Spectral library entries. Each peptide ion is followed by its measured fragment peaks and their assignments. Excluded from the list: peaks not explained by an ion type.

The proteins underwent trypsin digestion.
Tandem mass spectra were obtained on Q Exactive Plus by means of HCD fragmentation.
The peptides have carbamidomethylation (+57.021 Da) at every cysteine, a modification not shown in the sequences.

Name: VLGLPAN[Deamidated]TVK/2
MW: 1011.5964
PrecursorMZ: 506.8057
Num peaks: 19
72.081 55 immonium V
84.081 12 immonium K-NH3
86.097 100 immonium L/I
129.102 18 y1-H2O
130.086 5 y1-NH3
147.113 10 y1
173.128 5 internal TV-CO
185.165 58 a2
201.123 5 internal TV
213.160 28 b2
270.181 33 b3
284.125 6 internal PAN[Deamidated]
315.676 5 y6++
347.229 9 y3
385.171 7 internal PAN[Deamidated]T
462.257 10 y4
612.329 4 y6-H2O
630.345 52 y6
800.451 30 y8
Match confidence: 98%